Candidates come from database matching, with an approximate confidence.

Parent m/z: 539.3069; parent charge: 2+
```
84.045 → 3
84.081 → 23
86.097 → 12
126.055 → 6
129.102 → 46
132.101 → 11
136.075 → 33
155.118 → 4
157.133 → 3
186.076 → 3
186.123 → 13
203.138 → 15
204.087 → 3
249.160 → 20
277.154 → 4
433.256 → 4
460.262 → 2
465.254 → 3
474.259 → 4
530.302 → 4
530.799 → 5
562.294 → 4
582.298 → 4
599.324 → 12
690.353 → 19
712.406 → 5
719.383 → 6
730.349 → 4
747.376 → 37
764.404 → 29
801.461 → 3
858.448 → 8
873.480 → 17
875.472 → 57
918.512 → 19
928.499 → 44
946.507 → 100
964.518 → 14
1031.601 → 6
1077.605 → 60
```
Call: YLREQGKAL (confident, 99%)
Modifications: none; Mass error: +1.3 ppm; Matched intensity: 75%; Cleavages seen: 7 of 8; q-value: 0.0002; Source protein: Cullin-3 (CUL3, Q13618); Order not shown by the fragments: Y1-L2
Peak identities: 946.507 = b8; 1077.605 = precursor; 875.472 = b7; 928.499 = b8-H2O; 747.376 = b6; 136.075 = imm. Y; 84.081 = imm. K-NH3; 249.160 = a2; 690.353 = b5; 918.512 = a8; 203.138 = y2; 186.123 = GK internal; 86.097 = imm. L/I; 132.101 = y1; 858.448 = b7-NH3; 719.383 = a6; 562.294 = b4; 530.302 = precursor-H2O 2+; 277.154 = b2; 730.349 = b6-NH3; 433.256 = b3; 84.045 = imm. E-H2O; 801.461 = y7

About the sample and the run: The sample comes from Homo sapiens. Conditions of this sample: extract: MHC class I immunoprecipitated peptides. Enzyme field: none; sample not digested. Which instrument? orbitrap.